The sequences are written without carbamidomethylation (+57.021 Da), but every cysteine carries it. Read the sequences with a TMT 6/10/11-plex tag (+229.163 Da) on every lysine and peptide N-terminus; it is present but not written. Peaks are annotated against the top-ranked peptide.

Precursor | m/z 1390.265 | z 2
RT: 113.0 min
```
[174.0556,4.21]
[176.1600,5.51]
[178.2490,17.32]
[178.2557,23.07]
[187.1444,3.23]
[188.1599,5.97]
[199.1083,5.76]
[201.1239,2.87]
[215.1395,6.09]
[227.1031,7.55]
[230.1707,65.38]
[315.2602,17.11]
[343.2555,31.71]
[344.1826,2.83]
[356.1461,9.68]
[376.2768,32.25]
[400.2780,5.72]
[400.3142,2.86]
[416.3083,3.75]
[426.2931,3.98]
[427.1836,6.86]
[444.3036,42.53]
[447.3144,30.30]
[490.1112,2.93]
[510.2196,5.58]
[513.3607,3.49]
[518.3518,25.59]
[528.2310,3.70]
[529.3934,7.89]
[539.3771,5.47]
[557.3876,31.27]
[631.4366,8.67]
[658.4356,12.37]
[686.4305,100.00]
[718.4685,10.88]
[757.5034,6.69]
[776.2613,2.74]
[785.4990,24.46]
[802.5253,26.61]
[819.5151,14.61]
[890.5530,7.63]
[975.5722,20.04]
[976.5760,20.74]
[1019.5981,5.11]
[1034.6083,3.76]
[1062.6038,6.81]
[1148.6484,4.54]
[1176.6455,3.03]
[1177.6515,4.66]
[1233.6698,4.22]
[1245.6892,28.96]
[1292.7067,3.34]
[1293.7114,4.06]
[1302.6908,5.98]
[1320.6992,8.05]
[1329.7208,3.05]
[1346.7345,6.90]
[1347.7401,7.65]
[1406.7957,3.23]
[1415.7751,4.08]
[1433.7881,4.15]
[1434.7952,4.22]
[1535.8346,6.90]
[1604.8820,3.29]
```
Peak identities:
686.43 → b4
230.17 → tag ion
444.30 → b2
376.28 → y1
343.26 → b1
557.39 → b3
447.31 → y2
1245.69 → y10
518.35 → y3
785.50 → b5
976.58 → b6 iso1
975.57 → b6
315.26 → a1
819.52 → y6
658.44 → a4
718.47 → y5
356.15 → int PEE
631.44 → y4
1320.70 → b10
529.39 → a3
1347.74 → y11 iso1
890.55 → y7
227.10 → int PE
1346.73 → y11
427.18 → int PEEA
1062.60 → b7
757.50 → a5
215.14 → int TL
1302.69 → b10-H2O
199.11 → int TP
539.38 → b3-H2O
1019.60 → y8
1148.65 → y9
1233.67 → b9
1434.80 → b11 iso1
1433.79 → b11
1415.78 → b11-H2O
1293.71 → a10 iso1
426.29 → b2-H2O
1034.61 → a7
416.31 → a2
528.23 → int PEEAT
1292.71 → a10
187.14 → int TL-CO
1329.72 → y11-NH3
1176.65 → b8
201.12 → int SI
344.18 → int TLE
Peptide call: LTLEVW[+3.9949]SNGSITPEEATSLAAK, 90%
Monoisotopic mass: 2778.5057 Da; Share of listed intensity explained: 85%; Bonds covered: 21 of 21; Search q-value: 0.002; Source protein: DNA-directed RNA polymerase subunit alpha (rpoA, B8G1Z4); Taxon: Desulfitobacterium hafniense; Measured neutral mass: 2778.515 Da; Order taken from the database: none

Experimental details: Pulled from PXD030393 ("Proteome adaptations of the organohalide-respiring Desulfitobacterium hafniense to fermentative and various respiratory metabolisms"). The sample analysed here came from Desulfitobacterium hafniense DCB-2. Sample conditions: strain: DCB-2; material: cells; extract: OFF-Gel peptide fraction; fraction: 01. The protein sample was treated with trypsin for digestion. Acquired on Orbitrap Fusion Lumos with HCD.